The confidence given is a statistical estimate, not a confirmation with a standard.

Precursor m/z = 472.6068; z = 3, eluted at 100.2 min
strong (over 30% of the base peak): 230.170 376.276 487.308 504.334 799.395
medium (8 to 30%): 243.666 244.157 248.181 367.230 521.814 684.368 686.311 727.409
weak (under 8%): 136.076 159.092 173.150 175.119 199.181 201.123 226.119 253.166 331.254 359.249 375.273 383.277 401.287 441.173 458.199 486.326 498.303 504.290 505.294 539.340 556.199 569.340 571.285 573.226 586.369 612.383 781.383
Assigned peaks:
| m/z | ion |
|---|---|
| 199.181 | a2 |
| 230.170 | tag ion |
| 244.157 | y2-NH3²⁺ |
| 359.249 | y1-NH3 |
| 376.276 | y1 |
| 383.277 | b3 |
| 458.199 | internal-RDAD |
| 486.326 | y2-H2O |
| 487.308 | y2-NH3 |
| 498.303 | b4 |
| 504.334 | y2 |
| 569.340 | b5 |
| 684.368 | b6 |
| 781.383 | b7-H2O |
| 799.395 | b7 |
Top hit: LLRDADDLQK(tmt), probability 0.99
Chemical formula: C58[13C]4H107N16[15N]O20
Theoretical neutral mass: 1414.7983 Da
Share of listed intensity explained: 71%
From protein: Apolipoprotein E (APOE, P02649)
Protein positions: 166-175
Protein's organism: Homo sapiens

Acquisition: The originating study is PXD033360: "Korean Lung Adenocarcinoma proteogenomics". Taxonomy: Homo sapiens. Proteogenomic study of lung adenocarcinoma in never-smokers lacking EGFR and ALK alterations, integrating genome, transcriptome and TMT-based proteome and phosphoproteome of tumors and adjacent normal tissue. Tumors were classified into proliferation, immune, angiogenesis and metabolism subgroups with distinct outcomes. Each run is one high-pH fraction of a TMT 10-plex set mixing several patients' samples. The digesting enzyme was trypsin. The spectra come from Q Exactive, and fragmentation was by HCD.